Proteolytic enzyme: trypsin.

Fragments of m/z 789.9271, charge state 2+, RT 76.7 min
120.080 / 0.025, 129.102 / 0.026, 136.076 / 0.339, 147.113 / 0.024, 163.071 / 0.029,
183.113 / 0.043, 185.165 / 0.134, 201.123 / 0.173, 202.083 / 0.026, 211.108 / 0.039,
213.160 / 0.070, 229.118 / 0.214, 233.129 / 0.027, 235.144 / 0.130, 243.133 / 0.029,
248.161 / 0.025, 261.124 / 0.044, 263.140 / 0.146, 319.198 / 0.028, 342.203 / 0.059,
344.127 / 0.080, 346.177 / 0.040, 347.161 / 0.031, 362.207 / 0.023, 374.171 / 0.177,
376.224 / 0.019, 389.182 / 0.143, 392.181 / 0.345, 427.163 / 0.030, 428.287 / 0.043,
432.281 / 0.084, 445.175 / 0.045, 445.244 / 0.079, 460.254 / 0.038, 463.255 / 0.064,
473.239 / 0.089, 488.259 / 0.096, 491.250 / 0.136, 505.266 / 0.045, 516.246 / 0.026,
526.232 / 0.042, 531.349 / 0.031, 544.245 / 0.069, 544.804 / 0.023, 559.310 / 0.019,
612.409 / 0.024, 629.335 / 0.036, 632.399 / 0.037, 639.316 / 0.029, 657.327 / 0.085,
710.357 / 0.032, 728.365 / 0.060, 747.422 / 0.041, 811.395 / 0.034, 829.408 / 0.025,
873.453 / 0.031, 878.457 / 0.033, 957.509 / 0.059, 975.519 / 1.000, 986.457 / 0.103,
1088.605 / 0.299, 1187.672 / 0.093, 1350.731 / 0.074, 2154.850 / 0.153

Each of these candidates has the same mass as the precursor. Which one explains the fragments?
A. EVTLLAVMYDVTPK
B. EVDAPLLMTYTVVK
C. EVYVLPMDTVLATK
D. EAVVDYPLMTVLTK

Choice C (EVYVLPMDTVLATK). Per candidate, the matched b and y ions number 4 for A, 3 for B, 17 for C and 2 for D.

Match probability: 99%
What each peak is: 129.102 y1-H2O; 136.076 immonium Y; 147.113 y1; 185.165 int. VL-CO; 201.123 a2; 211.108 b2-H2O; 213.160 int. VL; 229.118 b2; 235.144 int. VY-CO; 248.161 y2; 263.140 int. VY; 319.198 y3; 344.127 int. PMD; 362.207 int. VYV; 374.171 b3-H2O; 376.224 int. YVL; 392.181 b3; 432.281 y4; 445.175 int. PMDT; 463.255 a4; 473.239 b4-H2O; 488.259 y9(2+); 491.250 b4; 531.349 y5; 544.245 int. PMDTV; 544.804 y10(2+); 632.399 y6; 657.327 int. PMDTVL; 747.422 y7; 878.457 y8; 957.509 y9-H2O; 975.519 y9; 1088.605 y10; 1187.672 y11; 1350.731 y12